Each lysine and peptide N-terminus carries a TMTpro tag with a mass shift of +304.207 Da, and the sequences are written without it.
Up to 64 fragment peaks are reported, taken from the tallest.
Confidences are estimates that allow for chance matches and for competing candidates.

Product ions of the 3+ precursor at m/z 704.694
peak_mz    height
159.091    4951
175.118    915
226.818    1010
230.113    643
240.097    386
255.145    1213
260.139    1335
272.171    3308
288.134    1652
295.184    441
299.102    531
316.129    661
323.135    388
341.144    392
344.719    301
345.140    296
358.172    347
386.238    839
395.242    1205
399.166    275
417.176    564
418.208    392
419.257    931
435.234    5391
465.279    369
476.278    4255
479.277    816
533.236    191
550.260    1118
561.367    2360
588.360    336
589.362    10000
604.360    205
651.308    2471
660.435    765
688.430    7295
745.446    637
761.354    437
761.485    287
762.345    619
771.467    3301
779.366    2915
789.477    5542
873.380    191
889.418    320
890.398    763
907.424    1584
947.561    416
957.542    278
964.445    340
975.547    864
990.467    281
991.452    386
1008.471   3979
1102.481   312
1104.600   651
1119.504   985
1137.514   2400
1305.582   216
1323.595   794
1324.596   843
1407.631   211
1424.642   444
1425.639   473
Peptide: NGLVTWETQQTDYPR
Chance of being right: 99%
Theoretical neutral mass: 2111.0608 Da
Peak annotations:
- b3, 589.36
- b4, 688.43
- b5, 789.48
- y3, 435.23
- imm. W, 159.09
- b2, 476.28
- y8, 1008.47
- y2, 272.17
- b5-H2O, 771.47
- y6, 779.37
- y5, 651.31
- y9, 1137.51
- a3, 561.37
- internal TW, 288.13
- y7, 907.42
- internal TW-CO, 260.14
- y2-NH3, 255.15
- y4, 550.26
- y9-H2O, 1119.50
- b1, 419.26
- y1, 175.12
- b6, 975.55
- y10 iso1, 1324.60
- y10, 1323.60
- a4, 660.44
- y7-NH3, 890.40
- internal WE, 316.13
- b7, 1104.60
- internal TQ, 230.11
- internal TWE, 417.18
- y11 iso1, 1425.64
- y11, 1424.64
- y6-H2O, 761.35
- a6, 947.56
- y3-NH3, 418.21
- y8-NH3, 991.45
- internal TQQ, 358.17
- y7-H2O, 889.42
- internal QTD, 345.14
- a5, 761.49
- y8-H2O, 990.47
- b6-H2O, 957.54
- internal TWE-H2O, 399.17
- y10-H2O, 1305.58
- y4-NH3, 533.24

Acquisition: The protease here was trypsin. Recorded on Orbitrap Fusion Lumos.